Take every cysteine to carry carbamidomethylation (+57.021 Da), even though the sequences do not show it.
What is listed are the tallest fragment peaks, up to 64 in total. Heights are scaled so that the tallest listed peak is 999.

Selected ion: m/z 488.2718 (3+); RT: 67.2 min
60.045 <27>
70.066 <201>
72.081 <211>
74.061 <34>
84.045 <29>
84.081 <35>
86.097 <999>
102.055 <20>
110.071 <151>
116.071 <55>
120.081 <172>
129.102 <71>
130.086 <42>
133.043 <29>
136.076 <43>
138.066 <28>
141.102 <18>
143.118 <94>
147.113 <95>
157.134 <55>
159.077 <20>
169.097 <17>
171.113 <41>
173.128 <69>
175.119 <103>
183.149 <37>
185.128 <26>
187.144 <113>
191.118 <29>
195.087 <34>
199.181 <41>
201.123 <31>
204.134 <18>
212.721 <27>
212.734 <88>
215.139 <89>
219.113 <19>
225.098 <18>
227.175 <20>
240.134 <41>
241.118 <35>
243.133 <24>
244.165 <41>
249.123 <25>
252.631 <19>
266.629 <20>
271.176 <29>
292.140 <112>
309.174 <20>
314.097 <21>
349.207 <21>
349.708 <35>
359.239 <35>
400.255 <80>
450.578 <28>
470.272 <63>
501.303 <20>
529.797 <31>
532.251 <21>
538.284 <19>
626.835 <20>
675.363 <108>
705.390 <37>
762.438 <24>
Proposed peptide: LPGHPE(+14.02)LGFTPGVK
Confidence: 55%
Neutral mass: 1461.794 Da
Assignments: imm. L/I at 86.097, imm. V at 72.081, imm. P at 70.066, imm. F at 120.081, imm. H at 110.071, PGH internal at 292.140, y13++ at 675.363, y1+ at 147.113, LG-CO internal at 143.118, y4+ at 400.255, y1-H2O+ at 129.102, y1-NH3+ at 130.086, LG internal at 171.113, a2+ at 183.149, y7+ at 705.390, imm. K-NH3 at 84.081, PE(+14.02) internal at 241.118, GH internal at 195.087, y1++ at 74.061, y10++ at 529.797, y13+++ at 450.578, FT internal at 249.123, PGHPE(+14.02) internal at 532.251, y5+ at 501.303, y12++ at 626.835

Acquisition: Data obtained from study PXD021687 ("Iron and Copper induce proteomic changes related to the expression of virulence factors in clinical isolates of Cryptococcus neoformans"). The analysed material came from Cryptococcus neoformans VNI. Sample details: strain: clinical isolate 2807 (VNI); material: cytoplasmic protein extract of yeast cells; medium: minimal medium. The enzyme used for digestion was trypsin. The data come from Q Exactive HF.